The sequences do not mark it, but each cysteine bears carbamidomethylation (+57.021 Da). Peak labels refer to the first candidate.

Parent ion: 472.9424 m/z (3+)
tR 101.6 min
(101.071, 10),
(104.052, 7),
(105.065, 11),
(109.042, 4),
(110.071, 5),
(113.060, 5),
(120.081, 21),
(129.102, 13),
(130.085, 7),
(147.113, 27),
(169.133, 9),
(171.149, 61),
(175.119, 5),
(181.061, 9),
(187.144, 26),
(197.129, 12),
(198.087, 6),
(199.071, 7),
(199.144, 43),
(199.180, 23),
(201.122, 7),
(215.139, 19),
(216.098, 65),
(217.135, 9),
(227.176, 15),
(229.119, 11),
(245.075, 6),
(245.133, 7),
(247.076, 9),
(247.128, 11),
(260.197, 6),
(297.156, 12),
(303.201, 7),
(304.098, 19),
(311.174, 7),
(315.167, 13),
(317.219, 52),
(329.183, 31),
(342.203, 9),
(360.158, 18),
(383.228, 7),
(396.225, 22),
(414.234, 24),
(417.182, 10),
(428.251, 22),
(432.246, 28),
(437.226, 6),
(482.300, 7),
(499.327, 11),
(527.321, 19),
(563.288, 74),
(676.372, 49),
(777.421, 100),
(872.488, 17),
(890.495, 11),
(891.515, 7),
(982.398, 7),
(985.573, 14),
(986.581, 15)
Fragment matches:
m/z 101.071: imm Q
m/z 104.052: imm M
m/z 129.102: y1-H2O
m/z 130.085: y1-NH3
m/z 147.113: y1
m/z 171.149: a2
m/z 187.144: int. LT-CO
m/z 197.129: int. LT-H2O
m/z 198.087: int. SQ-H2O
m/z 199.144: b2
m/z 199.180: int. LL-CO
m/z 215.139: int. LT
m/z 216.098: int. SQ
m/z 217.135: int. LM-CO
m/z 227.176: int. LL
m/z 245.133: int. LM
m/z 247.076: int. MD
m/z 260.197: y2
m/z 297.156: int. VSQ-H2O
m/z 304.098: int. MDG
m/z 311.174: int. SQL-H2O
m/z 315.167: int. VSQ
m/z 317.219: y3
m/z 329.183: int. SQL
m/z 360.158: int. LMD
m/z 396.225: b4-H2O
m/z 414.234: b4
m/z 417.182: int. LMDG
m/z 428.251: int. VSQL
m/z 432.246: y4
m/z 499.327: a5
m/z 527.321: b5
m/z 563.288: y5
m/z 676.372: y6
m/z 777.421: y7
m/z 872.488: y8-H2O
m/z 890.495: y8
m/z 985.573: b9
m/z 986.581: b9 M+1
Hits:
- VVSQLLTLMDGLK | 0.99
Modified residues: none; Chemical formula: C63H113N15O19S; Calculated mass: 1415.8058 Da; Mass error: -0.3 ppm; Intensity explained: 85%; Bonds covered: 10 of 12; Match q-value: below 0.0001; Taxon: Toxoplasma gondii; Order not fixed by the main ion series: S3-Q4

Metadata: Material from Toxoplasma gondii ME49 was analysed. Digestion: trypsin. Spectra from Orbitrap Eclipse.